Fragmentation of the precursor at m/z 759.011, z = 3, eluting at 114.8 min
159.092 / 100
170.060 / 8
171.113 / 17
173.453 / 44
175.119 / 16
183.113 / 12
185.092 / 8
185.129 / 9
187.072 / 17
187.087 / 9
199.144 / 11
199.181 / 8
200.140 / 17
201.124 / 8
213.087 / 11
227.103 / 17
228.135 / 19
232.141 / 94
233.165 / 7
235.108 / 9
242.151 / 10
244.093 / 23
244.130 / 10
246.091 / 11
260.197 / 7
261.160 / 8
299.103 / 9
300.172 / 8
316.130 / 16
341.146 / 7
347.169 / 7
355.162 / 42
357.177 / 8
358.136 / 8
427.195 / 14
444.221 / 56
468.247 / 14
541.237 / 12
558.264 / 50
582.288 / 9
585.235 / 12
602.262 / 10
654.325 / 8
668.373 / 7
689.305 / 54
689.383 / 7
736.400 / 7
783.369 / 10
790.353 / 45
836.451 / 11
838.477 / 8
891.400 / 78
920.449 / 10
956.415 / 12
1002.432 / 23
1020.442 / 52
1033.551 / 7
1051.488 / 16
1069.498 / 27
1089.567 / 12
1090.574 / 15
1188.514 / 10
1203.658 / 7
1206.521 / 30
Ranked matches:
1) GLGEMNPEQLWETTMNPDGR (high)
Elemental formula: C95H147N27O34S2; Calculated monoisotopic mass: 2274.0045 Da; Explained intensity: 77%; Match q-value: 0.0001; Protein: DNA gyrase subunit B (gyrB, D5RE78); Location: 576-595
Identified fragments:
175.119 → y1
232.141 → y2
347.169 → y3
444.221 → y4
558.264 → y5
689.305 → y6
790.353 → y7
891.400 → y8
1020.442 → y9
1206.521 → y10
171.113 → b2
228.135 → b3
357.177 → b4
602.262 → b6
956.415 → b9
1069.498 → b10
427.195 → y4-NH3
541.237 → y5-NH3
1002.432 → y9-H2O
1188.514 → y10-H2O
585.235 → b6-NH3
1051.488 → b10-H2O
200.140 → a3
185.092 → PD-CO internal
187.072 → GE internal
213.087 → PD internal
227.103 → PE internal
242.151 → QL internal
246.091 → MN internal
300.172 → LW internal
316.130 → WE internal
341.146 → NPE internal
355.162 → PEQ internal
468.247 → PEQL internal
654.325 → PEQLW internal
783.369 → PEQLWE internal
159.092 → immonium W

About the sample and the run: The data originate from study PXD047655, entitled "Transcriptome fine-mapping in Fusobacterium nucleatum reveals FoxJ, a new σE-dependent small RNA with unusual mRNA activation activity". The biological source of the sample is Fusobacterium nucleatum subsp. nucleatum ATCC 23726. The sample: strain: ATCC 23726; material: cells; genome: NZ_CP028109.1. Proteins were proteolysed with trypsin. Acquisition details: instrument Orbitrap Fusion, fragmentation HCD.